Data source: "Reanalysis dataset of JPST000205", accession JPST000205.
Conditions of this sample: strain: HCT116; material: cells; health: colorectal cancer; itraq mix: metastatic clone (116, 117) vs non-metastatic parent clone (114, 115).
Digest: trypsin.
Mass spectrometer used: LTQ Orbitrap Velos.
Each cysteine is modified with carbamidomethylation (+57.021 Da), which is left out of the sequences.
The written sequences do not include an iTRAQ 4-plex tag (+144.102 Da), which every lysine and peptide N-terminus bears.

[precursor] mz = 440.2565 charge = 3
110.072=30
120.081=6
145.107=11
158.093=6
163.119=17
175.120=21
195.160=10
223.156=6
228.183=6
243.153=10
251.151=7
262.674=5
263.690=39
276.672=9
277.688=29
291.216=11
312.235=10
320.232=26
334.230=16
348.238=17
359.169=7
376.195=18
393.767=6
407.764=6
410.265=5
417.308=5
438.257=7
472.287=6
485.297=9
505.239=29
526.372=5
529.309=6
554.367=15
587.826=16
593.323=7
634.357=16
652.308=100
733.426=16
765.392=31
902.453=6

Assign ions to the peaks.
mz,ion
175.120,y1 +R
376.195,y3 +NS
505.239,y4 +E
652.308,y5 +F
765.392,y6 +L
902.453,y7 +H
417.308,b1 +K
554.367,b2 +H
277.688,b2++
334.230,b3++ +L
407.764,b4++ +F
472.287,b5++ +E
529.309,b6++ +N
158.093,y1-NH3
359.169,y3-NH3
526.372,a2
223.156,internal HL-CO
251.151,internal HL
110.072,imm. H
120.081,imm. F
145.107,tag ion

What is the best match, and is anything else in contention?
- KHLFENSR [high]

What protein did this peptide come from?
Outer mitochondrial transmembrane helix translocase (ATAD1, Q8NBU5), residues 114 to 121.

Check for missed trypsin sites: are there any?
It contains 1, located after K1.